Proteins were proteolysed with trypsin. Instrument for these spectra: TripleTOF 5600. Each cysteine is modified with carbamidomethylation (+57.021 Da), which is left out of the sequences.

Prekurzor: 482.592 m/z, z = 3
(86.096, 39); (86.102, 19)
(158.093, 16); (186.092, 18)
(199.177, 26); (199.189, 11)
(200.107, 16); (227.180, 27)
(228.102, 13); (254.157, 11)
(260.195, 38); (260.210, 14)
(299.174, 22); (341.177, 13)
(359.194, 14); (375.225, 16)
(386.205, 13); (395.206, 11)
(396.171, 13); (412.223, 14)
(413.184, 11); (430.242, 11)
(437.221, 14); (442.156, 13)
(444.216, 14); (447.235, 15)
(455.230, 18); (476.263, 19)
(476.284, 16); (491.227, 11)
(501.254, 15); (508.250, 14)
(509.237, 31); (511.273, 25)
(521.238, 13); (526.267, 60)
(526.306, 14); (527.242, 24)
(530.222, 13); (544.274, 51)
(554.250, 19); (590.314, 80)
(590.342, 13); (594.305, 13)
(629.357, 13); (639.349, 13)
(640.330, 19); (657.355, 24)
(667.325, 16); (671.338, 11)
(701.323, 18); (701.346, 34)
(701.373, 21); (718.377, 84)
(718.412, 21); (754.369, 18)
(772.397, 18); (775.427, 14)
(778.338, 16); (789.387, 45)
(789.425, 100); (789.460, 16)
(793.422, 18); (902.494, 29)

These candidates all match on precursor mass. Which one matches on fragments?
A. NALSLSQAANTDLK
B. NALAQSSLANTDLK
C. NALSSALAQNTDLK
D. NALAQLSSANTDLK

NALSSALAQNTDLK (C).

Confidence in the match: almost certain, 99%
Fragment annotation: 86.096 imm(L/I); 158.093 a2; 260.195 y2; 299.174 b3; 359.194 internal ALSS; 375.225 y3; 386.205 b4; 395.206 y7^2; 455.230 b5-18; 476.263 y4; 526.267 b6-18; 527.242 b6-17; 544.274 b6; 590.314 y5; 639.349 b7-18; 640.330 b7-17; 657.355 b7; 701.346 y6-17; 718.377 y6; 772.397 y7-17; 789.425 y7; 902.494 y8